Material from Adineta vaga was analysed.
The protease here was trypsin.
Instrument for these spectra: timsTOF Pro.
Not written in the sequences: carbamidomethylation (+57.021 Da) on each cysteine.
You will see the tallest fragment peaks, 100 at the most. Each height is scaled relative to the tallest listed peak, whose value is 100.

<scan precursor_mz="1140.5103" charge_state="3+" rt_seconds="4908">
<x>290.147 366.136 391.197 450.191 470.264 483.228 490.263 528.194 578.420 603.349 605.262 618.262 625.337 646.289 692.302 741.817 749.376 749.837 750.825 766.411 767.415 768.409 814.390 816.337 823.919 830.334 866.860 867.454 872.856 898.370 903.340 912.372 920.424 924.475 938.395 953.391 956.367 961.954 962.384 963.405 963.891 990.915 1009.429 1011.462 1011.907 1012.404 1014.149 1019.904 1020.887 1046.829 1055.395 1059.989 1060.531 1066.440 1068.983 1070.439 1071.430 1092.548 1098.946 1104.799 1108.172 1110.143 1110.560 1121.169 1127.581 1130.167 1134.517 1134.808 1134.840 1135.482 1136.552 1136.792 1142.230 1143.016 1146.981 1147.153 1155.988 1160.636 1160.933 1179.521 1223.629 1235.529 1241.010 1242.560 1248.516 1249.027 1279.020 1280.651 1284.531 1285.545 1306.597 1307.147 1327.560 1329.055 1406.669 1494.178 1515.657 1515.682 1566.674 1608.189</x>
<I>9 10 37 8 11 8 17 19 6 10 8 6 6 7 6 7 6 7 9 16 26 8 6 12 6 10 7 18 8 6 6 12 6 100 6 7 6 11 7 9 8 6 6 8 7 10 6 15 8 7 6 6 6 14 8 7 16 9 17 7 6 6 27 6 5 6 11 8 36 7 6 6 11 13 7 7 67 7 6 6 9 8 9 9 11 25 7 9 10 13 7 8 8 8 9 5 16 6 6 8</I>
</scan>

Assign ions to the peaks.
290.147 y2
490.263 y4
603.349 y5
766.411 y6
867.454 y7
924.475 y8
1110.560 y9
1223.629 y10
1280.651 y11
1011.462 y17^2
391.197 b3
938.395 b7
1066.440 b8
1284.531 b10
830.334 b13^2
962.384 b15^2
1019.904 b16^2
1070.439 b17^2
1098.946 b18^2
1248.516 b20^2
1327.560 b22^2
749.376 y6-NH3
1092.548 y9-H2O
1059.989 y18-NH3^2
741.817 b12-NH3^2
903.340 b14-NH3^2
953.391 b15-H2O^2
1146.981 b19-NH3^2
1134.517 prec-H2O^3
1134.840 prec-NH3^3
1249.027 b20^2+i
1285.545 b10+i

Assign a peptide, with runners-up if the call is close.
YNLCHSYQAFNTCYTDTGLWGTYLVTDR [0.99]

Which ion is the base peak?
The ion observed at m/z 924.475 is y8. It represents the last 8 residues (GTYLVTDR), charge 1+.

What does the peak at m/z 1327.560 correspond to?
mz=1327.560; ion=b22^2; description=the first 22 residues (YNLCHSYQAFNTCYTDTGLWGT), charge 2+